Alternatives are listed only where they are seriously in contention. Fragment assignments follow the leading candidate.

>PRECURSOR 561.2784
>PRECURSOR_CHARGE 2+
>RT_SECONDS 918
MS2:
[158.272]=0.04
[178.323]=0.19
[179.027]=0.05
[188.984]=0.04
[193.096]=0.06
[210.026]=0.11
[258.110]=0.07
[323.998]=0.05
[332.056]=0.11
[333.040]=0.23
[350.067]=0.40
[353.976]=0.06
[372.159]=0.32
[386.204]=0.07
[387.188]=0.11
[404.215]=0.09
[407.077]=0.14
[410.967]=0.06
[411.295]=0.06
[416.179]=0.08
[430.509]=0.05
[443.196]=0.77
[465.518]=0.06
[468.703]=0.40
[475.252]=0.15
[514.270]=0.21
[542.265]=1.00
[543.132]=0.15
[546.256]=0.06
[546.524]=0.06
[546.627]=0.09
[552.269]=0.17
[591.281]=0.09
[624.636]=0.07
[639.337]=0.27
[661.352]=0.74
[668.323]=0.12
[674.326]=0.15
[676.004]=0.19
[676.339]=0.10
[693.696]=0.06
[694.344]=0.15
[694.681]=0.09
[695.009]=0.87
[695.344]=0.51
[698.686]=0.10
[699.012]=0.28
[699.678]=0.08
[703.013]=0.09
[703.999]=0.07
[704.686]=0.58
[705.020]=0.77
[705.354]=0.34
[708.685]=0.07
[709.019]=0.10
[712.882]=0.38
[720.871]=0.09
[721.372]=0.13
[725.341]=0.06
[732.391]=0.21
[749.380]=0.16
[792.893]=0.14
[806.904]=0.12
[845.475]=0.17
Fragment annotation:
404.215	y3 +QEK
475.252	y4 +A
661.352	y6 +VS
732.391	y7 +A
845.475	y8 +L
386.204	y3-H2O
387.188	y3-NH3
372.159	b3-H2O
443.196	b4-H2O
542.265	b5-H2O
416.179	int SAQE
Peptide: EM(ox)LAVSAQEK
Assignment confidence: secure
PTMs: oxidation on M2
Calculated monoisotopic mass: 1120.5434 Da
Precursor error: -1.0 ppm
Matched intensity: 29%
From protein: Probable manganese-dependent inorganic pyrophosphatase (ppaC, P65752)
Position in protein: 237-246
Taxon: Staphylococcus aureus
Measured neutral mass: 1120.542 Da

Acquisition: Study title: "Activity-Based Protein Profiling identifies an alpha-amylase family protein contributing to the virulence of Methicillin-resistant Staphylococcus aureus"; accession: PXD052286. Species of origin: Staphylococcus aureus. Sample details: strain: USA300 JE2; material: cells; medium: tryptic soy agar with 100 mM MgCl2; time: 24 h growth; extract: streptavidin enrichment of probe-labelled proteins. Proteins were proteolysed with trypsin. Fragmentation: CID; instrument: LTQ Orbitrap.